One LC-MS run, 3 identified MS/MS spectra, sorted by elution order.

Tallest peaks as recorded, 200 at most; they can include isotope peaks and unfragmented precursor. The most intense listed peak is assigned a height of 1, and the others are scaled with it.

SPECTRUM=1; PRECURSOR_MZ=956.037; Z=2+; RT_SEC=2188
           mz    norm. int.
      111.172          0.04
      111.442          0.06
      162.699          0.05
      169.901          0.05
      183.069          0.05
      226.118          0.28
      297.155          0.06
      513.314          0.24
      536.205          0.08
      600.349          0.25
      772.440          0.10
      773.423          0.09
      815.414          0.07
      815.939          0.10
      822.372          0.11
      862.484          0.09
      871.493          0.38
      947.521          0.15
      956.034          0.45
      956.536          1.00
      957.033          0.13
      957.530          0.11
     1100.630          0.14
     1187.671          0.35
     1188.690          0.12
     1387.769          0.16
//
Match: LGGPQASLSTKVTASPLQR - 90%
Modified residues: none | Backbone bonds with an ion: 7 of 18
Peak annotations:
m/z 956.536: parent 2+ 13C
m/z 956.034: parent 2+
m/z 871.493: y8
m/z 1187.671: y11
m/z 226.118: internal PQ
m/z 600.349: y5
m/z 513.314: y4
m/z 1387.769: y13
m/z 947.521: parent-NH3 2+
m/z 1100.630: y10
m/z 957.033: parent 2+ 13C2
m/z 957.530: parent 2+ 13C3
m/z 772.440: y7
m/z 862.484: y17-NH3 2+
m/z 297.155: internal PQA

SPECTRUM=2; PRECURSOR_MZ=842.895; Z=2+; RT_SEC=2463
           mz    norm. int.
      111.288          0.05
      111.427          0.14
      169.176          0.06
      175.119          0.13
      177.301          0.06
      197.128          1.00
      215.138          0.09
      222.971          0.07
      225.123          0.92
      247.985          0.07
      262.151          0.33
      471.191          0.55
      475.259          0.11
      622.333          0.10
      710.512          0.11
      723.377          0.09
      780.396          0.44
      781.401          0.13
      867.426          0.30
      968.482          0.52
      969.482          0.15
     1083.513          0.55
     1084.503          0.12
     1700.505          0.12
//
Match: (ac)-TVMDIDTSGTFNVSR - 99%
Modified residues: acetylation on the N-terminus | Backbone bonds with an ion: 9 of 14
Peak annotations:
m/z 225.123: b2-H2O
m/z 471.191: b4-H2O
m/z 1083.513: y10
m/z 968.482: y9
m/z 780.396: y7
m/z 262.151: y2
m/z 867.426: y8
m/z 969.482: y9 13C
m/z 175.119: y1
m/z 781.401: y7 13C
m/z 475.259: y4
m/z 622.333: y5
m/z 215.138: a2
m/z 723.377: y6

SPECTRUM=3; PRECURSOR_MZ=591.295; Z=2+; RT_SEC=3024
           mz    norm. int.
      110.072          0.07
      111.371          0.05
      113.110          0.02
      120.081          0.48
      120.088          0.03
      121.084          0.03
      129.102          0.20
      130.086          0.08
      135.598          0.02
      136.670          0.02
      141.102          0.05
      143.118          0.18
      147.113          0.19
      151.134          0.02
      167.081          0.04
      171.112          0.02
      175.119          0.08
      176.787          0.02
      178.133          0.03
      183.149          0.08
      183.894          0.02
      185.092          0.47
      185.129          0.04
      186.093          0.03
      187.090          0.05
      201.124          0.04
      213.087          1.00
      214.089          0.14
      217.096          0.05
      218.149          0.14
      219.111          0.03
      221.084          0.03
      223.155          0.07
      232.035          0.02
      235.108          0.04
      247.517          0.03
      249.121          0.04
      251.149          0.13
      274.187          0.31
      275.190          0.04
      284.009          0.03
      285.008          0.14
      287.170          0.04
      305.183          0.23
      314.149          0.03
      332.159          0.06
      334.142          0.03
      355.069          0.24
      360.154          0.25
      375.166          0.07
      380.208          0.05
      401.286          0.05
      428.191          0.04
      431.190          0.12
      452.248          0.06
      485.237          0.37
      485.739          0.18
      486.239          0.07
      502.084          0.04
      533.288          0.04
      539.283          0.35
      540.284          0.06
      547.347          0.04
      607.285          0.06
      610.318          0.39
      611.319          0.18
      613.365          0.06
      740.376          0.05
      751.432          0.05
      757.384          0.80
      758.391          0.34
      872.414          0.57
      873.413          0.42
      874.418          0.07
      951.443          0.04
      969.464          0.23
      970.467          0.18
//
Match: (ac)-GLPDFASFSAK - 99%
Modified residues: acetylation on the N-terminus | Backbone bonds with an ion: 9 of 10
Peak annotations:
m/z 213.087: internal PD
m/z 757.384: y7
m/z 872.414: y8
m/z 120.081: immonium F
m/z 185.092: internal PD-CO
m/z 873.413: y8 13C
m/z 610.318: y6
m/z 485.237: y9 2+
m/z 539.283: y5
m/z 758.391: y7 13C
m/z 360.154: internal PDF
m/z 969.464: y9
m/z 305.183: y3
m/z 129.102: y1-H2O
m/z 147.113: y1
m/z 485.739: y9 2+ 13C
m/z 611.319: y6 13C
m/z 970.467: y9 13C
m/z 218.149: y2
m/z 214.089: internal PD 13C
m/z 431.190: internal PDFA
m/z 130.086: y1-NH3
m/z 874.418: y8 13C2
m/z 486.239: y9 2+ 13C2
m/z 452.248: y4
m/z 540.284: y5 13C
m/z 217.096: internal SF-H2O
m/z 287.170: y3-H2O
m/z 201.124: y2-NH3
m/z 235.108: internal SF
m/z 185.129: a2
m/z 334.142: internal DFA
m/z 121.084: immonium F 13C
m/z 186.093: internal PD-CO 13C
m/z 219.111: internal FA

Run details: Organism(s): Homo sapiens. Enzyme: trypsin. Fragmentation by HCD.